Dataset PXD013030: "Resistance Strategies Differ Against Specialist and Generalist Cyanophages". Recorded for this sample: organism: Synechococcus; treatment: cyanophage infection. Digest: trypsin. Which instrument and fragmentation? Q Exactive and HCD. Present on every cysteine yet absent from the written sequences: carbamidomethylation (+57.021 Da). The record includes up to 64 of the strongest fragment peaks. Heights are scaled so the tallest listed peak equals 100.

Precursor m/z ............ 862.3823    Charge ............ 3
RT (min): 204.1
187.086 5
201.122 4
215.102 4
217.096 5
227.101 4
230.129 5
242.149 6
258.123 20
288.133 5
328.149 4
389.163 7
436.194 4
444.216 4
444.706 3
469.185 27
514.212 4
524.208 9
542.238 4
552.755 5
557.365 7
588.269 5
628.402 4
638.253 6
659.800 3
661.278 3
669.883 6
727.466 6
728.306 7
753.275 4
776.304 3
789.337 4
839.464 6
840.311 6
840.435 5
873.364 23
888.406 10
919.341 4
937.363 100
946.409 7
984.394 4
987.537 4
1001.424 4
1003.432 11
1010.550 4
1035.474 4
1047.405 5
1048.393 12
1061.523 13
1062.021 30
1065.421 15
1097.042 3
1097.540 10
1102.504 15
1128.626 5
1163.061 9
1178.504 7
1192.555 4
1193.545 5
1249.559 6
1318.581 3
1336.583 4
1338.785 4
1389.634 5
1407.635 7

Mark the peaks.
- y4, 436.194
- y6 +SD, 638.253
- y7 +D, 753.275
- y8 +S, 840.311
- y9 +P, 937.363
- y9(2+), 469.185
- y10 +Q, 1065.421
- y11 +I, 1178.504
- b2 +VD, 215.102
- b5 +PET, 542.238
- b7 +GE, 728.306
- b9 +FA, 946.409
- b10 +G, 1003.432
- b11 +V, 1102.504
- b12 +F, 1249.559
- b14 +SA, 1407.635
- y9-CH4SO, 873.364
- y10-CH4SO, 1001.424
- y10-H2O, 1047.405
- y10-NH3, 1048.393
- y10-H2O(2+), 524.208
- b13-H2O, 1318.581
- b14-H2O, 1389.634
- internal PE, 227.101
- internal IQ, 242.149
- internal PET, 328.149
- internal PETGE, 514.212
- internal PETGEF, 661.278

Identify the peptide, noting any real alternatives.
VDPETGEFAGVFSAIQPSDSDM[+15.9949]GGR
Confidence in the match: secure
Alternative assignments: n/a

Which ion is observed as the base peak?
At m/z 937.363: y9, corresponding to the last 9 residues (PSDSDMGGR), charge 1+.

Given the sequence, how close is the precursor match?
The calculated value is m/z 862.3869, and the resulting error is -5.3 ppm.

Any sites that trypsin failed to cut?
None.